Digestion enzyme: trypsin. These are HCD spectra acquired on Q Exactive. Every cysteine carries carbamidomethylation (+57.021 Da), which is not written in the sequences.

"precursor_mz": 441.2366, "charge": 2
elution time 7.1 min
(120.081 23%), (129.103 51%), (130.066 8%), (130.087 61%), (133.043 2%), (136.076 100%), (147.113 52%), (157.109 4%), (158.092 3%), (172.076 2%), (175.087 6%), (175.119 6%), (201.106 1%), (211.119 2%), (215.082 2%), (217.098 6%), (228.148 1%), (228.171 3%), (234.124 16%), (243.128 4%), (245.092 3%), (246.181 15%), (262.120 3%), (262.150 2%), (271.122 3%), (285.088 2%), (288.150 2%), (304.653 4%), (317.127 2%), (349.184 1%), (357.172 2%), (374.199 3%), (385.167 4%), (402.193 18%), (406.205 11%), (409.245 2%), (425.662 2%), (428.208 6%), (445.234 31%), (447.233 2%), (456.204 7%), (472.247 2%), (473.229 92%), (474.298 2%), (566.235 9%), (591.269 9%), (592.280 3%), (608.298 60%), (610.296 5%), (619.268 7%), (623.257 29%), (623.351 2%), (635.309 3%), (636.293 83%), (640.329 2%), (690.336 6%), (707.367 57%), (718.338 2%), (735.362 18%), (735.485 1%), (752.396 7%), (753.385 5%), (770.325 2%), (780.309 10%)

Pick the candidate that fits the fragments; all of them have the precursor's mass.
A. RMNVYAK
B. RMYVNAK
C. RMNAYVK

RMNAYVK, candidate C. The matched b and y ions number 4 for A, 3 for B and 8 for C.

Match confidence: firm, 98%
Peak annotations: imm Y (136.076); b4+ (473.229); b5+ (636.293); y1-NH3+ (130.087); a5+ (608.298); a6+ (707.367); y1+ (147.113); y1-H2O+ (129.103); a4+ (445.234); b3+ (402.193); b6+ (735.362); y2+ (246.181); b5-NH3+ (619.268); b4-NH3+ (456.204); b3-NH3+ (385.167); y2-H2O+ (228.171); b2-NH3+ (271.122); a3+ (374.199); b2+ (288.150); internal MNA (317.127); b6-NH3+ (718.338); y3+ (409.245)